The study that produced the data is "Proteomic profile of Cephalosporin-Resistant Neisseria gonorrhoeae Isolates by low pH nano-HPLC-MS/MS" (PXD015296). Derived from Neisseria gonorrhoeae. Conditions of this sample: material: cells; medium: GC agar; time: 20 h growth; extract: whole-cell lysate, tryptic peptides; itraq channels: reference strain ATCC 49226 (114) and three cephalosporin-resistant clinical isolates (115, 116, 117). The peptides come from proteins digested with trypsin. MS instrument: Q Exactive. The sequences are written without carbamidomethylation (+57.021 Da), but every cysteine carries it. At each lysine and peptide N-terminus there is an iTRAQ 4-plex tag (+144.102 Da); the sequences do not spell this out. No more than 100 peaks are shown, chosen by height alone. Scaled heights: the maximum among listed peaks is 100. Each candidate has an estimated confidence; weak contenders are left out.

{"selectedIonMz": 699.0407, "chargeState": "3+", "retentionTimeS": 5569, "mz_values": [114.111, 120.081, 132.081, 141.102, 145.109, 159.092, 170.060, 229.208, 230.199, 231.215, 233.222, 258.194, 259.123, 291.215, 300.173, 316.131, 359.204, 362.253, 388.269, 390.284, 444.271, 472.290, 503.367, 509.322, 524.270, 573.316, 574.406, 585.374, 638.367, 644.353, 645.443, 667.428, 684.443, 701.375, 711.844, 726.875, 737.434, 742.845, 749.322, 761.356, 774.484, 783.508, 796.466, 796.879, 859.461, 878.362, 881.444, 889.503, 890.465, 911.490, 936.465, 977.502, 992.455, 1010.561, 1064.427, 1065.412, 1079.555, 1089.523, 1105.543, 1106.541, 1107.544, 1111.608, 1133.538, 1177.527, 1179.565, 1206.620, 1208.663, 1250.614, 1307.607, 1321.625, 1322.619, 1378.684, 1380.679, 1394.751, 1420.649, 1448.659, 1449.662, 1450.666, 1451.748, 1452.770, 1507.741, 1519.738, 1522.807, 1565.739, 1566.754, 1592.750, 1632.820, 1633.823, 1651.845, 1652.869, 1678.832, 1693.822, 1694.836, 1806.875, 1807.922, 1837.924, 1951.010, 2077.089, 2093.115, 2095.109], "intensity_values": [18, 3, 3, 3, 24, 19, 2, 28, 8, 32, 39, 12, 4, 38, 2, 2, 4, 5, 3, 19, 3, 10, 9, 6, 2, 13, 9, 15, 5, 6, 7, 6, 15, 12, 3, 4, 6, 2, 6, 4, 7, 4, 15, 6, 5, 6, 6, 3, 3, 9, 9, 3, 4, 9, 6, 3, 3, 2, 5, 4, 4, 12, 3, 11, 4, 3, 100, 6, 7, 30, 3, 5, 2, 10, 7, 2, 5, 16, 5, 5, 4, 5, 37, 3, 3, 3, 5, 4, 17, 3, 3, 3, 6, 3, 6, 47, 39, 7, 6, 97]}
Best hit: LWEAGWPTVDEAALVK + a sodium ion in place of a proton (+21.982 Da) (site open)
Chance of being right: 0.90
Protein match: Leucine--tRNA ligase (leuS, Q5FAJ3)
Residues: 799-814
Species: Neisseria gonorrhoeae
Neutral mass: 2094.100 Da
Annotated peaks: reporter ion 114.111; intact tag 145.109; imm. W 159.092; a1+ 230.199; b1+ 258.194; y1+ 291.215; int WE 316.131; y2+ 390.284; b2+ 444.271; y3+ 503.367; b3+ 573.316; y4+ 574.406; b4+ 644.353; y5+ 645.443; b5+ 701.375; y6+ 774.484; y7+ 911.490; y8+ 1010.561; y9+ 1111.608; y10+ 1208.663; b10+ 1321.625; b10+ isotope 1322.619; y11+ 1394.751; b11+ 1450.666; y13+ 1522.807; b13+ 1592.750; y14+ 1651.845; y15+ 1837.924; precursor+ 2095.109